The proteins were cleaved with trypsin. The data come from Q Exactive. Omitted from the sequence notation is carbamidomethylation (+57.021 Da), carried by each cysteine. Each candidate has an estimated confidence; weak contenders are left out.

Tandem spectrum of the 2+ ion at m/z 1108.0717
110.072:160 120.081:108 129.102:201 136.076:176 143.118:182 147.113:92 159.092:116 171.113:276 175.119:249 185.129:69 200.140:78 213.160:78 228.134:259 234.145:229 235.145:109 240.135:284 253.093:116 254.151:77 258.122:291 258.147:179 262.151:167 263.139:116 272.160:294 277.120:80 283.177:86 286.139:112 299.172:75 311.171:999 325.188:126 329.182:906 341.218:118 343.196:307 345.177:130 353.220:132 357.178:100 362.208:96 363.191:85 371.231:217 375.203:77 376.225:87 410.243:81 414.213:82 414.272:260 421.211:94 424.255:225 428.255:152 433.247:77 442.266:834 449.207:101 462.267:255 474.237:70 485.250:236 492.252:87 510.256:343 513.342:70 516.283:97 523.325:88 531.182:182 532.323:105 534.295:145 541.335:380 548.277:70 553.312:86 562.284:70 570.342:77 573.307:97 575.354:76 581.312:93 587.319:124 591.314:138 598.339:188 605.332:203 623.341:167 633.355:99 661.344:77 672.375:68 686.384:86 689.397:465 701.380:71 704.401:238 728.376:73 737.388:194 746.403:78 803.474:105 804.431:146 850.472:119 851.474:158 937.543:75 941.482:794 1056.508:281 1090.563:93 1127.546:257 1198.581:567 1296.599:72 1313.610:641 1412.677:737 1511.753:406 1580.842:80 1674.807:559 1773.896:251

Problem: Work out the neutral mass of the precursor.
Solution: It is 2214.129 Da, since (m/z − 1.00728) × 2 gives that value.

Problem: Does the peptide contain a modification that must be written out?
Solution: Modifications to report: none.

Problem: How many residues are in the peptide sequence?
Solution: A total of 21 residues.

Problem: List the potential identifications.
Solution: AVSAIVYVVDAADHDNISISR [secure, 99%]

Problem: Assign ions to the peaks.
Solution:
110.072 → imm. H
136.076 → imm. Y
143.118 → a2
171.113 → b2
175.119 → y1
185.129 → internal AI
200.140 → internal NI-CO
213.160 → internal IV
228.134 → internal NI
235.145 → internal VY-CO
240.135 → b3-H2O
253.093 → internal DH
254.151 → internal SAI-H2O
258.147 → b3
262.151 → y2
263.139 → internal VY
272.160 → internal SAI
286.139 → internal VDA
311.171 → b4-H2O
329.182 → b4
357.178 → internal VDAA
362.208 → internal VYV
371.231 → internal VSAI
376.225 → internal IVY
414.272 → a5
424.255 → b5-H2O
442.266 → b5
462.267 → y4
513.342 → a6
523.325 → b6-H2O
541.335 → b6
575.354 → y5
672.375 → y6-NH3
686.384 → b7-H2O
689.397 → y6
704.401 → b7
803.474 → b8
804.431 → y7
941.482 → y8
1056.508 → y9
1127.546 → y10
1198.581 → y11
1296.599 → y12-NH3
1313.610 → y12
1412.677 → y13
1511.753 → y14
1674.807 → y15
1773.896 → y16